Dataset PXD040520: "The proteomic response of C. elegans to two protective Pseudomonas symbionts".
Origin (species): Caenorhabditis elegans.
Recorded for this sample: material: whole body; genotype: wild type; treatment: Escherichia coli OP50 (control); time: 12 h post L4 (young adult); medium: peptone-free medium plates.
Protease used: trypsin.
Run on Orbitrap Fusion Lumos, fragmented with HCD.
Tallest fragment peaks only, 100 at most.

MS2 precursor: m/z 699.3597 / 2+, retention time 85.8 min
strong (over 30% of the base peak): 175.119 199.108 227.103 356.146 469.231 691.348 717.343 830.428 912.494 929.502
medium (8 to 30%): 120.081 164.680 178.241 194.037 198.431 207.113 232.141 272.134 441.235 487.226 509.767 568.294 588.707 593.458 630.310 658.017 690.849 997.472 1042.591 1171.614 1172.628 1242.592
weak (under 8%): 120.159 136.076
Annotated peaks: y1 175.119, y5 630.310, y6 717.343, y7 830.428, y8 929.502, y9 1042.591, y10 1171.614, b2 227.103, b3 356.146, b4 469.231, b5 568.294, y3-H2O 441.235, a2 199.108, prec-NH3++ 690.849, immonium F 120.081
Proposed sequence: [Delta:H(2)C(2)]-AEEIVISGNFHR
Conf.: 85%
Other possibilities: something unlisted, probability 15%
PTMs: an acetaldehyde adduct on the N-terminus; Precursor mass error: -3.6 ppm; Share of listed intensity explained: 64%; Protein: Large ribosomal subunit protein uL13 (rpl-13A, Q27389); Residues: 39-50; Neutral mass: 1396.705 Da